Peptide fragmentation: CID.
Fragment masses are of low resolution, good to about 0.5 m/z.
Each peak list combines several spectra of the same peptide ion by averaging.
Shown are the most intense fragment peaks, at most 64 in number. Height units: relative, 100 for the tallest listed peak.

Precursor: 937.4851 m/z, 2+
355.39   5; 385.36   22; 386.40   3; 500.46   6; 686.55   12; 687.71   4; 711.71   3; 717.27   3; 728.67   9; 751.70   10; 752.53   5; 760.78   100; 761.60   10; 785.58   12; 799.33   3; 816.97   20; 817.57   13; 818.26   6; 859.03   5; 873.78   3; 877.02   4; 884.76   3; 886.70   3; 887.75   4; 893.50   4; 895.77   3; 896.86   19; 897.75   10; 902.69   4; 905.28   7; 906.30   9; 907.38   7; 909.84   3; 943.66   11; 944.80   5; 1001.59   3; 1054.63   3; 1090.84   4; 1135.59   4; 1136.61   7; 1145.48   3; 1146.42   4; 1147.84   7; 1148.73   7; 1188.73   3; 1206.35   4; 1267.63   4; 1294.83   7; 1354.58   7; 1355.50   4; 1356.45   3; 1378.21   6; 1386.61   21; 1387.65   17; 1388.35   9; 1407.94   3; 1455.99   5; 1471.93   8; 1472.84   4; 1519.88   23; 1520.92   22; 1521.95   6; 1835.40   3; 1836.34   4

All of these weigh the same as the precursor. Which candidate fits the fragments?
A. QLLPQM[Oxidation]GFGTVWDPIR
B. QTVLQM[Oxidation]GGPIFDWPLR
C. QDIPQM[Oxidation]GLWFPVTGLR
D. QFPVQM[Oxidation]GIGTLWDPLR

A
Ion types: b and y; matched: 16 for A, 5 for B, 2 for C and 7 for D.

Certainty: 99%
Fragment ions: b3+ (355.39) | y3+ (385.36) | y3+ isotope (386.40) | y4+ (500.46) | y5+ (686.55) | y5+ isotope (687.71) | y13-H2O++ (751.70) | y13++ (760.78) | y6+ (785.58) | y14++ (816.97) | y15++ (873.78) | y7+ (886.70) | y8+ (943.66) | y8+ isotope (944.80) | y9+ (1090.84) | y10+ (1147.84) | b11+ (1188.73) | y11+ (1294.83) | b13-H2O+ (1471.93) | y13+ (1519.88) | y13+ isotope (1520.92)